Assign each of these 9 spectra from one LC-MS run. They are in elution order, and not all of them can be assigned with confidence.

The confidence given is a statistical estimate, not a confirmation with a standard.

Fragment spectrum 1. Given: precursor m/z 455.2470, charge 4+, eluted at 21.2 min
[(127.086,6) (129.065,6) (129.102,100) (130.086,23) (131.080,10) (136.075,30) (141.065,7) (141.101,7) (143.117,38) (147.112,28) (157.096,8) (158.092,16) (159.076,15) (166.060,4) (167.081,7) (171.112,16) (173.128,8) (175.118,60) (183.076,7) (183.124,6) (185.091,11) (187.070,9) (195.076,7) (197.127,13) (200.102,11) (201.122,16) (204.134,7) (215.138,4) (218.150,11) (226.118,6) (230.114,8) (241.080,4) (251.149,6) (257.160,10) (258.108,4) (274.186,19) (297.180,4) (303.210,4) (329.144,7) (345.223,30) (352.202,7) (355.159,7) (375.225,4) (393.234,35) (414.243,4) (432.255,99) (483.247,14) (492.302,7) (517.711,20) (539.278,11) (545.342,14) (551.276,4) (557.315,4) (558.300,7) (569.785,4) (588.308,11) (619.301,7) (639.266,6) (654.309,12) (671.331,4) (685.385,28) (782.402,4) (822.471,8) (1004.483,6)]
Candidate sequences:
1. EGLKEDKPSSTTLSAVR, probable
Annotation: y(1) at 175.12, y(2) at 274.19, y(3) at 345.22, y(4) at 432.26, y(5) at 545.34, b(2) at 187.07, y(1)-NH3 at 158.09, y(2)-NH3 at 257.16, y(4)-H2O at 414.24, b(5)-H2O at 539.28, b(6)-H2O at 654.31, b(7)-H2O at 782.40, a(2) at 159.08

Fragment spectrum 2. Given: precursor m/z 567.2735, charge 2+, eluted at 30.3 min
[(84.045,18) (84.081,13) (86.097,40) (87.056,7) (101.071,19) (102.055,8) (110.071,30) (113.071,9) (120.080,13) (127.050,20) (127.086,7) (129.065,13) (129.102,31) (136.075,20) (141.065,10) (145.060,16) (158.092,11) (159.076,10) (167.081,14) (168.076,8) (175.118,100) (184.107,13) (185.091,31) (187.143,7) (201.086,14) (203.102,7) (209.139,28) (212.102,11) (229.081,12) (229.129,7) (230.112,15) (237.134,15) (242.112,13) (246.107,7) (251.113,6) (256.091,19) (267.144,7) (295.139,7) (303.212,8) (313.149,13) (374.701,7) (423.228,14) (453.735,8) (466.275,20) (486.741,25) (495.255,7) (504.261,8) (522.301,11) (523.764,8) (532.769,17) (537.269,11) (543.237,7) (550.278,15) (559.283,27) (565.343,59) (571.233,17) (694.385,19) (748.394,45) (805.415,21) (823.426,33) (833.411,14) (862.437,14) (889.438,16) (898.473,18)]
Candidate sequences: unidentified

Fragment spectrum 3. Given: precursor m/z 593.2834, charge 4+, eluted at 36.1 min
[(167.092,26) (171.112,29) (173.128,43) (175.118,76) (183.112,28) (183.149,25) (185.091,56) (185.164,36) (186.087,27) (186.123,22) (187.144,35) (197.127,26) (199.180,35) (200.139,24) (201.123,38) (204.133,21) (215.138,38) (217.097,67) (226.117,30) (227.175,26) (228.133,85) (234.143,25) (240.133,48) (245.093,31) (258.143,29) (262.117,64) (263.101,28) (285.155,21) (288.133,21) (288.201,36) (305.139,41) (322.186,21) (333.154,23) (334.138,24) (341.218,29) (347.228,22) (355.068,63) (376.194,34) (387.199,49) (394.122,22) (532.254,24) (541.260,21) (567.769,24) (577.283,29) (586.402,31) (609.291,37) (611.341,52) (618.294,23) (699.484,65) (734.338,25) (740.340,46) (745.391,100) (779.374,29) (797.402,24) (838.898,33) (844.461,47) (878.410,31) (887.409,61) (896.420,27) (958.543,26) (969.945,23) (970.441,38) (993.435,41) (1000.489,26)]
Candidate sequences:
1. FNAVFDAEKQNLDDETKEEK, probable
Annotation: y(7) at 878.41, y(8) at 993.44, y(14)^2 at 838.90, y(15)^2 at 896.42, y(16)^2 at 969.95, b(2) at 262.12, b(3) at 333.15, y(2)-H2O at 258.14, y(15)-H2O^2 at 887.41, b(2)-NH3 at 245.09, y(16)^2+i at 970.44

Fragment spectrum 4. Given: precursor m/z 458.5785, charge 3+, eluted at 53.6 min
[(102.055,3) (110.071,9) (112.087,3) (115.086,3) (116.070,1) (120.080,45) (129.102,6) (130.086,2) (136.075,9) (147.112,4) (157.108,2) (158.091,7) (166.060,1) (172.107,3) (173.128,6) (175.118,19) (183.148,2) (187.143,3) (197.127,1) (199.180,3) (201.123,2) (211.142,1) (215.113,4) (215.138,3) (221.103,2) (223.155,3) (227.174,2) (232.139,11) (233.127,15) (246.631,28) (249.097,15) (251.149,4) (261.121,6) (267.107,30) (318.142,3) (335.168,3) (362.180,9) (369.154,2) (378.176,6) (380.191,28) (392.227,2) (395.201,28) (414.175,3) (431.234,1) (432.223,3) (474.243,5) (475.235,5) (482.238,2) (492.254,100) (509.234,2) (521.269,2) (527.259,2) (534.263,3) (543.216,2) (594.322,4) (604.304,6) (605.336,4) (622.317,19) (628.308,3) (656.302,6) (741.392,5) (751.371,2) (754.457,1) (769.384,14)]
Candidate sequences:
1. EHILEFLPYGR, confident
Annotation: y(1) at 175.12, y(2) at 232.14, y(3) at 395.20, y(4) at 492.25, y(4)^2 at 246.63, y(5) at 605.34, b(2) at 267.11, b(3) at 380.19, b(5) at 622.32, b(6) at 769.38, y(1)-H2O at 157.11, y(1)-NH3 at 158.09, y(2)-NH3 at 215.11, y(3)-NH3 at 378.18, y(4)-H2O at 474.24, y(7)-H2O^2 at 432.22, b(2)-H2O at 249.10, b(3)-H2O at 362.18, b(5)-H2O at 604.30, b(6)-H2O at 751.37, a(1) at 102.06, a(5) at 594.32, a(6) at 741.39, internal LP-CO at 183.15, internal IL-CO at 199.18, internal LP at 211.14, internal HI-CO at 223.16, internal IL at 227.17, internal PY-CO at 233.13, internal HI at 251.15, internal PY at 261.12, internal PYG at 318.14, internal FLPY at 521.27, immonium H at 110.07, immonium R-NH3 at 112.09, immonium F at 120.08, immonium Y at 136.08

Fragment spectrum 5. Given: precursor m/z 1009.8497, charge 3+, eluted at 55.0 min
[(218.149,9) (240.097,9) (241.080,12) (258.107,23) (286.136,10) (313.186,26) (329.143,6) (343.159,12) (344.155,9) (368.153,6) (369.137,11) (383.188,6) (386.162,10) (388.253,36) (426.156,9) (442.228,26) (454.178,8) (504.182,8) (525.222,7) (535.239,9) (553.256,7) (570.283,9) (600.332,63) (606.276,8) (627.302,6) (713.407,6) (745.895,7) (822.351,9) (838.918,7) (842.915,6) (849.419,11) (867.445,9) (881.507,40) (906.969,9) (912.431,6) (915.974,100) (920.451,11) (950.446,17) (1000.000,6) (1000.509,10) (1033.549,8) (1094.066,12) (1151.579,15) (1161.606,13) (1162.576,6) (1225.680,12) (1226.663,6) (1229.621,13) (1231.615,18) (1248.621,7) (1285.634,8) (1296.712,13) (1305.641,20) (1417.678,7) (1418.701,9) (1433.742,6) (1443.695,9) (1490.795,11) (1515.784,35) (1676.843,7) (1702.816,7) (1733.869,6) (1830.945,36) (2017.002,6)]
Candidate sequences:
1. LAQEQGVDAVWPGWGHASEKPALPDGLAK, confident
Annotation: y(2) at 218.15, y(4) at 388.25, y(6) at 600.33, y(7) at 713.41, y(9) at 881.51, y(12) at 1225.68, y(13) at 1296.71, y(14) at 1433.74, y(15) at 1490.80, y(15)^2 at 745.90, y(16) at 1676.84, y(17) at 1733.87, y(17)^2 at 867.45, y(18) at 1830.95, y(18)^2 at 915.97, y(19) at 2017.00, y(21)^2 at 1094.07, y(22)^2 at 1151.58, y(24)^2 at 1229.62, b(3) at 313.19, b(4) at 442.23, b(5) at 570.28, b(6) at 627.30, b(9) at 912.43, y(18)-H2O^2 at 906.97, y(19)-H2O^2 at 1000.00, y(19)-NH3^2 at 1000.51, b(5)-NH3 at 553.26, internal QE-H2O at 240.10, internal QE at 258.11, internal VDA at 286.14, internal AQE at 329.14, internal GVDA at 343.16, internal QEQ-H2O at 368.15, internal LPDG at 383.19, internal QEQ at 386.16, internal PGWGH at 535.24, internal PGWGHA at 606.28

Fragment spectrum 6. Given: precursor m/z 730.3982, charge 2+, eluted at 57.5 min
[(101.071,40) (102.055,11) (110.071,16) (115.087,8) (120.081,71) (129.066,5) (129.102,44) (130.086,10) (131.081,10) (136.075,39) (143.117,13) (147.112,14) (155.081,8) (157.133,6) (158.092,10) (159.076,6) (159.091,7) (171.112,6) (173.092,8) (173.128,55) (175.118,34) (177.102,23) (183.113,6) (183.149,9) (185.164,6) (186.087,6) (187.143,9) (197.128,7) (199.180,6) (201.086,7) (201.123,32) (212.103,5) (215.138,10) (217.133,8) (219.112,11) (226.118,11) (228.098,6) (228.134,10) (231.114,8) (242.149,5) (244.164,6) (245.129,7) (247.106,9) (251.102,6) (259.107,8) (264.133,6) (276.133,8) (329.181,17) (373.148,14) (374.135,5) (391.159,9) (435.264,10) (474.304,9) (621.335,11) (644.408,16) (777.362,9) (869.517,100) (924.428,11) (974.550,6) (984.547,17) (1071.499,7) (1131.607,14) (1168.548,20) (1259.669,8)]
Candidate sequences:
1. TVQFDPQGLSLVR, confident
Annotation: y(1) at 175.12, y(4) at 474.30, y(6) at 644.41, y(8) at 869.52, y(8)^2 at 435.26, y(9) at 984.55, y(10) at 1131.61, y(11) at 1259.67, b(2) at 201.12, b(3) at 329.18, y(1)-NH3 at 158.09, y(11)-H2O^2 at 621.34, b(2)-H2O at 183.11, a(2) at 173.13, internal GL-CO at 143.12, internal GL at 171.11, internal QG at 186.09, internal PQ at 226.12, internal VQ at 228.13, internal QF at 276.13, internal QFD at 391.16, immonium Q at 101.07, immonium F at 120.08

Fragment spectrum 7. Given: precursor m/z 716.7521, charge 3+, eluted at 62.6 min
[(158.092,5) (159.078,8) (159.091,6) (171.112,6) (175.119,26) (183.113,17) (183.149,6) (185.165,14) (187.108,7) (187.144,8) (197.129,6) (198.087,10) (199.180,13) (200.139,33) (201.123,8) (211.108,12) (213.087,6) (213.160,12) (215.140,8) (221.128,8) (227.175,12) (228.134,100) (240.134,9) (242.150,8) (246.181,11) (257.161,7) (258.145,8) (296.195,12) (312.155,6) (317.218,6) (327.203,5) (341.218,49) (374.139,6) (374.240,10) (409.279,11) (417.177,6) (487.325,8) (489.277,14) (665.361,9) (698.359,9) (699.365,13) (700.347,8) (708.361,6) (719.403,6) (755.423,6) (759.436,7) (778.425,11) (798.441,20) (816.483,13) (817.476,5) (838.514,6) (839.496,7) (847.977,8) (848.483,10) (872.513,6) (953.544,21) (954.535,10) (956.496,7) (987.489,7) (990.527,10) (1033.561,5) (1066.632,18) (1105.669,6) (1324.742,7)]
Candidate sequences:
1. LNLLVSANGTVLHSEILGAVK, confident
Annotation: y(2) at 246.18, y(3) at 317.22, y(4) at 374.24, y(5) at 487.33, y(8) at 816.48, y(9) at 953.54, y(10) at 1066.63, y(14)^2 at 719.40, y(16)^2 at 798.44, y(17)^2 at 847.98, b(2) at 228.13, b(3) at 341.22, b(2)-NH3 at 211.11, a(2) at 200.14, internal SA at 159.08, internal LG at 171.11, internal TV-H2O at 183.11, internal LV-CO at 185.17, internal VS at 187.11, internal LL-CO at 199.18, internal TV at 201.12, internal LV at 213.16, internal LL at 227.18, internal VSA-H2O at 240.13, internal LGA at 242.15, internal VSA at 258.15, y(17)^2+i at 848.48

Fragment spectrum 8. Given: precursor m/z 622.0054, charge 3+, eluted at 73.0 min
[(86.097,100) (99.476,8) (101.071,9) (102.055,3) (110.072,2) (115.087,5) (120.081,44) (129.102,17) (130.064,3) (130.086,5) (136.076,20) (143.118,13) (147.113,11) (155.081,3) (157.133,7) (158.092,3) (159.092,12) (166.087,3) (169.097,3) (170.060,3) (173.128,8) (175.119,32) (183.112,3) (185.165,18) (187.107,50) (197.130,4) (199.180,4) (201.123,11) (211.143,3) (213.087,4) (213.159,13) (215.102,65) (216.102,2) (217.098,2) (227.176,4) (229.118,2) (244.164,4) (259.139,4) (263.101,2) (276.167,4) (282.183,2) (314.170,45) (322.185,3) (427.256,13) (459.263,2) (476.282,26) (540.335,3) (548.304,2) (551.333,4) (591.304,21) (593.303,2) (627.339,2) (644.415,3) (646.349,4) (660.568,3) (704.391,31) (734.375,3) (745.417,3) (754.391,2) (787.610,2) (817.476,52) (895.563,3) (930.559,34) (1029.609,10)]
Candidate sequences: unidentified

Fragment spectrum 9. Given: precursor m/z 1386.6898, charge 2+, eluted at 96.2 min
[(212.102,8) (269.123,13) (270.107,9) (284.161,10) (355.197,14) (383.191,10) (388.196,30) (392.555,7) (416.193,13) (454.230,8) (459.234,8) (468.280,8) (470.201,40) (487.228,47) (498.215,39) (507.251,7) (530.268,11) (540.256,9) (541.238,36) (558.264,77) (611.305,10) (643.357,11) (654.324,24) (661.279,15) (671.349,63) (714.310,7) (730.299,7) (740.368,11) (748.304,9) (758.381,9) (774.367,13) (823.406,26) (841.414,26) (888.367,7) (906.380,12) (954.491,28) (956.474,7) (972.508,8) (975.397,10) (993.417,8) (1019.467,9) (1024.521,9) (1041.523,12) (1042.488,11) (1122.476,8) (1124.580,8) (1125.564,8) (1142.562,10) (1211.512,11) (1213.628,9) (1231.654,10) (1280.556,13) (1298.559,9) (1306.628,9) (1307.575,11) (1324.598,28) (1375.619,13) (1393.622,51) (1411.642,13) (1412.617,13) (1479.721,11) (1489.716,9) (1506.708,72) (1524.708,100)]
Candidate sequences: unidentified

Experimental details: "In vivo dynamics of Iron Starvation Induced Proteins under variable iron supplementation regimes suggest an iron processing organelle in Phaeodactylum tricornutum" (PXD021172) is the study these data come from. Sample origin: Phaeodactylum tricornutum. Sample details: material: cells. Proteins were proteolysed with trypsin. Mass spectrometer: Q Exactive Plus.